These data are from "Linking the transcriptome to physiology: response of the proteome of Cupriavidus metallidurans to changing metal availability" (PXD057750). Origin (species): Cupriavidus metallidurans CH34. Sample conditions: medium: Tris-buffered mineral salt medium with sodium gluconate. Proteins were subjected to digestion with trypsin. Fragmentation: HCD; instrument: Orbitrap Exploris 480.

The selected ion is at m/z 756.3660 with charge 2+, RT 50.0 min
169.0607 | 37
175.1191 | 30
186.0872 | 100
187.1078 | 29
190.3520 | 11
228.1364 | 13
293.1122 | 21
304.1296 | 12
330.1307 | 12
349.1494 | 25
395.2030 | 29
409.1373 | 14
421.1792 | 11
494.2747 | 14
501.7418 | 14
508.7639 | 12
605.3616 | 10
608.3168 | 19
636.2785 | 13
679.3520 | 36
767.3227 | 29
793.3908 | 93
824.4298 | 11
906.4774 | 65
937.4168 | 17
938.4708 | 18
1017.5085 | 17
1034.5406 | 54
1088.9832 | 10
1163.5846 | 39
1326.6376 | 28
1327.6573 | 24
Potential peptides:
#1 GQYEQLNANVGYR - almost certain, 99%
Modifications: none
Share of listed intensity explained: 72%
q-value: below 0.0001
Species: Cupriavidus metallidurans
Observed mass: 1510.717 Da
Residues whose order the peaks leave open: G1-Q2, G11-Y12
Annotation:
169.0607 | 37 "b2-NH3"
175.1191 | 30 "y1"
186.0872 | 100 "b2"
187.1078 | 29 "?"
190.3520 | 11 "?"
228.1364 | 13 "int. LN"
293.1122 | 21 "int. YE"
304.1296 | 12 "?"
330.1307 | 12 "?"
349.1494 | 25 "b3"
395.2030 | 29 "y3"
409.1373 | 14 "?"
421.1792 | 11 "?"
494.2747 | 14 "y4"
501.7418 | 14 "?"
508.7639 | 12 "?"
605.3616 | 10 "?"
608.3168 | 19 "y5"
636.2785 | 13 "?"
679.3520 | 36 "y6"
767.3227 | 29 "?"
793.3908 | 93 "y7"
824.4298 | 11 "?"
906.4774 | 65 "y8"
937.4168 | 17 "?"
938.4708 | 18 "?"
1017.5085 | 17 "y9-NH3"
1034.5406 | 54 "y9"
1088.9832 | 10 "?"
1163.5846 | 39 "y10"
1326.6376 | 28 "y11"
1327.6573 | 24 "?"